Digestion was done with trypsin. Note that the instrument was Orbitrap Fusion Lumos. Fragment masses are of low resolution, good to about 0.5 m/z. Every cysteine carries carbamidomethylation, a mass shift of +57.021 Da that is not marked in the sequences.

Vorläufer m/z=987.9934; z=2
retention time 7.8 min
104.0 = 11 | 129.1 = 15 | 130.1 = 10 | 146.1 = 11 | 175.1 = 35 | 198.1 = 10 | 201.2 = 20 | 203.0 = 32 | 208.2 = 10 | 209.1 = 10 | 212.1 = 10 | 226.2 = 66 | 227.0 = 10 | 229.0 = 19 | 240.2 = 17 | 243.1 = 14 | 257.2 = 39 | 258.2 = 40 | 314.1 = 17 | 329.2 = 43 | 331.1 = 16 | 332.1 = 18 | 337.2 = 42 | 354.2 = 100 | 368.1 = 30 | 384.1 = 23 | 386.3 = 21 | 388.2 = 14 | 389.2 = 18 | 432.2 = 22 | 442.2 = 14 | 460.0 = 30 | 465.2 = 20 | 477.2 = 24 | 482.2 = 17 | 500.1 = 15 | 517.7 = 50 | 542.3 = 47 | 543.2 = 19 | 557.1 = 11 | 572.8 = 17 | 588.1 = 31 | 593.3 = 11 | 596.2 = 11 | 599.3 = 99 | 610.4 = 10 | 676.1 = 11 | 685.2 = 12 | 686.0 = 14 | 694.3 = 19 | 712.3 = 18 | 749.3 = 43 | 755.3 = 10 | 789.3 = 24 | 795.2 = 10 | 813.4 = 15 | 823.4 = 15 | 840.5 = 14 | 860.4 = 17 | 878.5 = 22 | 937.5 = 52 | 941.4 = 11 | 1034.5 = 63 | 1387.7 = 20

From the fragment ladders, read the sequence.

The precursor m/z of 987.9934 at charge 2+ translates to a neutral mass of 1973.972 Da.

y ions read from the C-terminal end; the starting point is water plus a proton (19.018):
y(n) 388.2: +369.2 = a gap (residues unknown)
y(n) 542.3: +154.1 = tentatively G + P, order unknown
y(n) 599.3: +57.0 = G
y(n) 712.3: +113.0 = L/I
y(n) 840.5: +128.2 = K/Q
y(n) 937.5: +97.0 = P
y(n) 1034.5: +97.0 = P
y(n) 1387.7: +353.2 = a gap (residues unknown)
Difference between MH+ and the last y ion: 587.3 = a gap (residues unknown)

b ions: N-terminus first, starting mass one proton (1.007):
b2 203.0: +202.0 = tentatively A + M, or D + S, or T + T, order unknown
b3 332.1: +129.1 = E
b4 389.2: +57.1 = G
b5 460.0: +70.8 = A
b6 588.1: +128.1 = K/Q
b7 685.2: +97.1 = P
b8 813.4: +128.2 = K/Q
b9 941.4: +128.0 = K/Q

What the steps support is (202.0 Da)EGA(K/Q)P(K/Q)(K/Q)PP(K/Q)LG(154.1 Da)(369.2 Da); they leave the rest open. Read L as L or I.

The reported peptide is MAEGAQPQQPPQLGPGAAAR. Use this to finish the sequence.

202.0: MA, 202.078 by calculation
154.1: PG, 154.074 by calculation
369.2: AAAR, 369.212 by calculation
Peptide mass: 1973.974 Da (calculated).

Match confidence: very strong, 99%
Annotated peaks:
- 388.2: y4
- 542.3: y6
- 599.3: y7
- 712.3: y8
- 840.5: y9
- 937.5: y10
- 1034.5: y11
- 517.7: y11^2
- 1387.7: y14
- 203.0: b2
- 332.1: b3
- 389.2: b4
- 460.0: b5
- 588.1: b6
- 685.2: b7
- 813.4: b8
- 941.4: b9
- 823.4: y9-NH3
- 314.1: b3-H2O
- 442.2: b5-H2O
- 795.2: b8-H2O
- 175.1: y1 or a2
- 694.3: y8-H2O or y14^2
- 543.2: y6 iso1